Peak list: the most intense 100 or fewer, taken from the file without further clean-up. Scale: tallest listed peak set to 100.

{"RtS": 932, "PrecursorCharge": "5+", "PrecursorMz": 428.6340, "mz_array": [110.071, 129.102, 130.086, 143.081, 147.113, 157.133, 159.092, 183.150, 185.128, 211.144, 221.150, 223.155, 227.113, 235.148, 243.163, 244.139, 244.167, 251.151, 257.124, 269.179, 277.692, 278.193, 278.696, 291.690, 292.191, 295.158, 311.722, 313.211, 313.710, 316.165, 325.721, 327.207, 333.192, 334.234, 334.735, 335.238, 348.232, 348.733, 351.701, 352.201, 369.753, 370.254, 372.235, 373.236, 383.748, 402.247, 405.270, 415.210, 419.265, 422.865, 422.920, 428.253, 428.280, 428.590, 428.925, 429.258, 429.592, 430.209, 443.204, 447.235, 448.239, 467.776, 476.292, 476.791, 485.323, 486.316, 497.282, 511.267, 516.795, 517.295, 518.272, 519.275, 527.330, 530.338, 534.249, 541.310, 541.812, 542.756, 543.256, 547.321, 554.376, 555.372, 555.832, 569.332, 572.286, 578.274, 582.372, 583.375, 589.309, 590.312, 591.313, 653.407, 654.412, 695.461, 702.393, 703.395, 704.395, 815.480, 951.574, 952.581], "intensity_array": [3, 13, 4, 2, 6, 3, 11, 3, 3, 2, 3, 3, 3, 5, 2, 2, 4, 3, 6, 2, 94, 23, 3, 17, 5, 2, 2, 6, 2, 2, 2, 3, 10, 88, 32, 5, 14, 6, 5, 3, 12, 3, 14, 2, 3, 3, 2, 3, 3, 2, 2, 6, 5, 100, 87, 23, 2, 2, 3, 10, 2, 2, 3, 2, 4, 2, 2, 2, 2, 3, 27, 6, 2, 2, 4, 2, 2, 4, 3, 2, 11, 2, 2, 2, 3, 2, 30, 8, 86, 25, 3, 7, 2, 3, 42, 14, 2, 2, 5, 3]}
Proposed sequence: TDTDVKSTPLATKHVELGAR
Match confidence: 60%
Neutral mass: 2138.134 Da
Peak annotations: imm(H) (110.071); y(9)-NH3 2+ (497.282); y(10) 2+ (541.310); y(10) 2+ iso1 (541.812)
Probably mixed in: SRKPIIAANWK/3 at m/z 428.59, with y(1) (147.113); b(2) (244.139); y(2) (333.192); b(3) (372.235); y(3) (447.235); y(4) (518.272); b(5) (582.372); y(5) (589.309); b(6) (695.461); y(6) (702.393); y(7) (815.480); b(9) (951.574)

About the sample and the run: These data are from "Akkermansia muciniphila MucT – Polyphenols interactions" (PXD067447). The sample analysed here came from Akkermansia muciniphila ATCC BAA-835. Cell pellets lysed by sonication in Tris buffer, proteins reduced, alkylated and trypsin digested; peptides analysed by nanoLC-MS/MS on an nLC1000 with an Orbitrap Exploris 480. Recorded for this sample: strain: MucT (ATCC BAA-835); material: cells; medium: basal medium; treatment: vehicle control; time: 21 h. Proteolysis: trypsin. Mass spectrometer: Orbitrap Exploris 480. Fragmentation method: HCD.